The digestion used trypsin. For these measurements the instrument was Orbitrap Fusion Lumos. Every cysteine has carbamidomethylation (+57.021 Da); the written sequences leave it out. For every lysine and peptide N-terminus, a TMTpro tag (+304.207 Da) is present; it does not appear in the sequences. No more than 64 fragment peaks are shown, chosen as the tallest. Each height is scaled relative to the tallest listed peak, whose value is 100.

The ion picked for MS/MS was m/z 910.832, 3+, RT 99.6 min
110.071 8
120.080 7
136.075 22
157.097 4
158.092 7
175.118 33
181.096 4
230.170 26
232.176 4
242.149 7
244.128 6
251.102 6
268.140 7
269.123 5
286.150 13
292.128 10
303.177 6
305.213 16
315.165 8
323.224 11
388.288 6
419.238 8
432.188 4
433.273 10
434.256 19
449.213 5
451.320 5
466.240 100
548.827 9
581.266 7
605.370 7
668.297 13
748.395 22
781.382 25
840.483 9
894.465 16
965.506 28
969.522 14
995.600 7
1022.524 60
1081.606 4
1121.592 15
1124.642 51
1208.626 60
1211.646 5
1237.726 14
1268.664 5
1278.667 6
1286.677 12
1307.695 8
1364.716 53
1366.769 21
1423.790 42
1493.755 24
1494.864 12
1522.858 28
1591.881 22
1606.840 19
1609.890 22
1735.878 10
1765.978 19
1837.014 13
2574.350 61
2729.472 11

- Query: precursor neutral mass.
  2729.474 Da, the result of (m/z minus 1.00728) times 3.

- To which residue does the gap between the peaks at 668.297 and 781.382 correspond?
  For a gap of 113.085, the match is leucine or isoleucine (L/I), with residue mass 113.084.

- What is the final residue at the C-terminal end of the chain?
  Arginine, i.e. R.

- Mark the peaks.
  175.118 → y1 +R
303.177 → y2 +Q
466.240 → y3 +Y
581.266 → y4 +D
668.297 → y5 +S
781.382 → y6 +L
894.465 → y7 +I
965.506 → y8 +A
1022.524 → y9 +G
1121.592 → y10 +V
1208.626 → y11 +S
1307.695 → y12 +V
1364.716 → y13 +G
1493.755 → y14 +E
1606.840 → y15 +I
1735.878 → y16 +E
434.256 → b1 +E
995.600 → b3 +KE
1124.642 → b4 +E
1237.726 → b5 +I
1366.769 → b6 +E
1423.790 → b7 +G
1522.858 → b8 +V
1609.890 → b9 +S
1765.978 → b11 +VG
1837.014 → b12 +A
158.092 → y1-NH3
286.150 → y2-NH3
449.213 → y3-NH3
1591.881 → b9-H2O
1494.864 → a8
157.097 → int. GV
242.149 → int. GAI
244.128 → int. GVS
292.128 → int. YQ
315.165 → int. SVGA
136.075 → Imm-Y
305.213 → whole tag

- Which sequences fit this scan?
  EKEEIEGVSVGAILSDYQR
Assignment confidence: confident, 99%
Alternatives: none

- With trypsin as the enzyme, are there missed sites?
  The peptide has 1, after K2.

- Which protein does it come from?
  Diphthine--ammonia ligase (Dph6, Q9CQ28), residues 105 to 123.

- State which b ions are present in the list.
  b1, b3, b4, b5, b6, b7, b8, b9, b11 and b12.

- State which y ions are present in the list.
  y1, y2, y3, y4, y5, y6, y7, y8, y9, y10, y11, y12, y13, y14, y15 and y16.